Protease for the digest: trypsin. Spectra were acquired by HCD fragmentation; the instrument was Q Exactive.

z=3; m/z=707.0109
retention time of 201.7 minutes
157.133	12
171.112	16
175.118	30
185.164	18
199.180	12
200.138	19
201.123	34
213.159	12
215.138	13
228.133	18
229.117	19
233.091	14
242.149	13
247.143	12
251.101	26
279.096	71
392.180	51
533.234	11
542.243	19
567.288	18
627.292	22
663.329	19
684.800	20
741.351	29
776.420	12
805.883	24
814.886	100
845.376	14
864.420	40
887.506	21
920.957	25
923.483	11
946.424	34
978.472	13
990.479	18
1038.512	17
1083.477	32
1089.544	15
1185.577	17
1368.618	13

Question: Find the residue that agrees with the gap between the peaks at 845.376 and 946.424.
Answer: The gap amounts to 101.048; the matching residue is threonine (T) at residue mass 101.048.

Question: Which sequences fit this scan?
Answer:
  YDLVFIDGLHTYDQTYR (secure)

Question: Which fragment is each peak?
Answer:
171.112: int GL
175.118: y1
185.164: int LV-CO
201.123: int DL-CO
213.159: int LV
229.117: int DL
247.143: int VF
251.101: a2
279.096: b2
392.180: b3
533.234: y8-H2O^2
542.243: y8^2
567.288: y4
627.292: y10^2
741.351: y12^2
805.883: y13-H2O^2
814.886: y13^2
845.376: y6
864.420: y14^2
920.957: y15^2
946.424: y7
978.472: y16^2
1083.477: y8
1368.618: y11

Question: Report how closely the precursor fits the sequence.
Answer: The error is +2.4 ppm relative to the theoretical m/z of 707.0092.